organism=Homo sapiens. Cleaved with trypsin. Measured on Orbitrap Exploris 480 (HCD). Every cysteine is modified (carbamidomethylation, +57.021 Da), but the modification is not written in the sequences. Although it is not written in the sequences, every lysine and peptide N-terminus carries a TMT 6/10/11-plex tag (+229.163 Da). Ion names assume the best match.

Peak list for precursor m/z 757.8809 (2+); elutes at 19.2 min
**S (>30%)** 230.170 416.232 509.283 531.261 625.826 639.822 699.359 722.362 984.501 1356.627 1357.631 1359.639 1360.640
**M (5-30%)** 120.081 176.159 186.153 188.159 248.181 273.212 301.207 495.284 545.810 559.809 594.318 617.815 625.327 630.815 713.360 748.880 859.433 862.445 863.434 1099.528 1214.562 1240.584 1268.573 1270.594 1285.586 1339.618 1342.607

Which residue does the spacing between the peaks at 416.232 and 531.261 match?
The step is 115.029; aspartate (D) has residue mass 115.027 and matches it.

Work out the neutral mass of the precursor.
It is 1513.747 Da, since (m/z − 1.00728) × 2 gives that value.

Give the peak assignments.
984.501 y6, 1099.528 y7 +D, 1214.562 y8 +D, 301.207 b1 +A, 416.232 b2 +D, 531.261 b3 +D, 509.283 b5^2 +KE, 559.809 b6^2 +T, 639.822 b7^2 +C, 713.360 b8^2 +F, 630.815 b7-H2O^2, 273.212 a1, 748.880 p-H2O^2, 120.081 imm. F, 230.170 tag ion

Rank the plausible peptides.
{"ADDKETCFA": "high, 99%"}

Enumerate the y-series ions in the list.
y6, y7 and y8.

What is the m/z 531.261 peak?
The peak at m/z 531.261 is assigned to b3, which represents the first 3 residues (ADD), charge 1+.